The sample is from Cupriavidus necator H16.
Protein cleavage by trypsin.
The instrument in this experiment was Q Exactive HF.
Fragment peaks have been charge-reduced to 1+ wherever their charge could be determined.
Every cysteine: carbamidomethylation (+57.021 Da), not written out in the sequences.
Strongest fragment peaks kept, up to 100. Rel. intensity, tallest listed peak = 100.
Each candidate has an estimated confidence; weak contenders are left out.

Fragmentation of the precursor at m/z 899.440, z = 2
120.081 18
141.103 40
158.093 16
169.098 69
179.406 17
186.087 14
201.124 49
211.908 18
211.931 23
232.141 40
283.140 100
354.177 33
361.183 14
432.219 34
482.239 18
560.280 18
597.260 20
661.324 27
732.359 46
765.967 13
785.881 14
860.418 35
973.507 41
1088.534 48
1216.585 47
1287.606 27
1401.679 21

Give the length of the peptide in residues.
17 residues in total.

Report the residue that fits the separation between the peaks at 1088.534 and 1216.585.
The step is 128.051; glutamine (Q) has residue mass 128.059 and matches it.

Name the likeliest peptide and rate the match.
* EVPANAQDLQATQAEGR [near certain, 99%]

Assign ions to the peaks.
141.103 PA-CO internal, 158.093 y1-NH3, 169.098 PA internal, 186.087 AN internal, 201.124 a2, 232.141 y2, 283.140 PAN internal, 354.177 PANA internal, 361.183 y3, 432.219 y4, 482.239 PANAQ internal, 560.280 y5, 597.260 PANAQD internal, 661.324 y6, 732.359 y7, 860.418 y8, 973.507 y9, 1088.534 y10, 1216.585 y11, 1287.606 y12, 1401.679 y13

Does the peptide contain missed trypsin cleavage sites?
None were missed.